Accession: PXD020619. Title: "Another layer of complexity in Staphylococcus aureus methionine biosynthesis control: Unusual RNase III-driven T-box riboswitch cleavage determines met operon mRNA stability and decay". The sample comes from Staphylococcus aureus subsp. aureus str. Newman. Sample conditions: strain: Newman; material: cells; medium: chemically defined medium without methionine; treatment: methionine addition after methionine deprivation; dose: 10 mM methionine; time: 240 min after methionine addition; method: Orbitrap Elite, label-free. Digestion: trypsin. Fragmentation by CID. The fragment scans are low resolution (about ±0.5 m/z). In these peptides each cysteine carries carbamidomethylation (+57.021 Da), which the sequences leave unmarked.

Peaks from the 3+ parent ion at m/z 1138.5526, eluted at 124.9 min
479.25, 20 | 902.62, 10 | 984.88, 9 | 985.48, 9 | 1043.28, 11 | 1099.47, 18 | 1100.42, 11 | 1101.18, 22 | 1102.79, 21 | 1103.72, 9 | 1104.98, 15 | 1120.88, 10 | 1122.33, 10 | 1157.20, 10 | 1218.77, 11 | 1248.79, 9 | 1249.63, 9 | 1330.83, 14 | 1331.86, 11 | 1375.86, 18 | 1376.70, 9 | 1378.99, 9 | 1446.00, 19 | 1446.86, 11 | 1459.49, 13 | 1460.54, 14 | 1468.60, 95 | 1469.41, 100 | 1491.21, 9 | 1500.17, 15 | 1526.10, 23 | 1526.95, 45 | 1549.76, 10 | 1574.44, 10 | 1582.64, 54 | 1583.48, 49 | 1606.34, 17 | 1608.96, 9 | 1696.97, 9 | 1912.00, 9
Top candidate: LHLDPASYSDEFKTNSYDLDSIDEIEVIGK
Confidence: high, 90%
Mods: none | Calculated mass: 3412.6198 Da | Mass error: +4.7 ppm | Explained intensity: 49% | Cleavages seen: 11 of 29 | Order not fixed by the main ion series: P5-S16, L19-D20, S21-I22, D23-E24, I25-E26, V27-K30
Annotation: 1468.60 y26^2; 1582.64 y28^2; 1526.10 y27^2; 1101.18 y29^3; 1102.79 y10; 479.25 b4; 1446.00 y13; 1099.47 b19^2 or b10; 1500.17 b26^2; 1330.83 y12; 1459.49 y26-18^2; 1446.86 y13 isotope; 1331.86 y12 isotope; 902.62 y8; 1608.96 y14; 984.88 b17^2 or b9; 1378.99 b24^2; 1103.72 y10 isotope